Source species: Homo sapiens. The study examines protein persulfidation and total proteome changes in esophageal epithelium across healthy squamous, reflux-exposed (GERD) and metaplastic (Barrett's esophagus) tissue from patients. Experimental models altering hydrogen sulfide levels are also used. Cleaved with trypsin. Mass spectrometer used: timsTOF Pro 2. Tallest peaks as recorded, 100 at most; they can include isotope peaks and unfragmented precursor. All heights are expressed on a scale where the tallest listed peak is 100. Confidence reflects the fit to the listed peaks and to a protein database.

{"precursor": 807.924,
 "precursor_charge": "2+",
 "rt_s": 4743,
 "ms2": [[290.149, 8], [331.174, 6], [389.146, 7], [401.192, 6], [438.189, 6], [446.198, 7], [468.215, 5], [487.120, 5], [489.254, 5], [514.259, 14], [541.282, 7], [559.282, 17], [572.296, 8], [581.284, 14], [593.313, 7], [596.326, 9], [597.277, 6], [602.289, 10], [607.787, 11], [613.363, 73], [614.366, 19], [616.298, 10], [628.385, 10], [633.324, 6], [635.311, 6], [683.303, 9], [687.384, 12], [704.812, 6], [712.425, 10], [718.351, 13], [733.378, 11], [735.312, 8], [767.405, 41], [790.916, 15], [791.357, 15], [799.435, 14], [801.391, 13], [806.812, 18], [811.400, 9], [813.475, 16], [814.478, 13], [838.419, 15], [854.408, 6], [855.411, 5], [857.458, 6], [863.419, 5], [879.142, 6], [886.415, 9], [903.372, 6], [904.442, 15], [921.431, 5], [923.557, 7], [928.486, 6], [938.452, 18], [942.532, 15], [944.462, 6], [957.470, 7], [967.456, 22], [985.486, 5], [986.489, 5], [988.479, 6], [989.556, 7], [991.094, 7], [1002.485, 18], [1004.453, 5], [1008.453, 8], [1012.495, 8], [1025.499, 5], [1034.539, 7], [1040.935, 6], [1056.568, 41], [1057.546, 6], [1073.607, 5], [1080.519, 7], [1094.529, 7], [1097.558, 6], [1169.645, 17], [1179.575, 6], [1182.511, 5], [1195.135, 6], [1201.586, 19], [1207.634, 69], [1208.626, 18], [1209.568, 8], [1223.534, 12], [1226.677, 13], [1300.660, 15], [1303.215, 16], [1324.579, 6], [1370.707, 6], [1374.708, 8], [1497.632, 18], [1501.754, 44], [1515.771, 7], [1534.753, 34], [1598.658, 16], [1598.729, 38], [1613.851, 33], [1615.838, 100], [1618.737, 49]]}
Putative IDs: {"IQM(ox)GIDQTVPLLDR": "secure"}
PTMs: oxidation on M3; Calculated mass: 1613.8447 Da; Backbone bonds with an ion: 8 of 13; Source protein: BLOC-1-related complex subunit 5 (BORCS5, Q969J3); Residues: 159-172; Taxon: Homo sapiens; Measured neutral mass: 1613.833 Da; Order not fixed by the main ion series: Q2-M3, D6-Q7, P10-L12, D13-R14
Fragment assignments: [(290.15, "y2"), (613.36, "y5"), (712.43, "y6"), (813.48, "y7"), (1056.57, "y9"), (1169.65, "y10"), (1226.68, "y11"), (1501.75, "y13"), (446.20, "b4"), (559.28, "b5"), (1002.49, "b9"), (596.33, "y5-NH3"), (541.28, "b5-H2O"), (886.42, "b8-NH3"), (614.37, "y5 M+1"), (814.48, "y7 M+1")]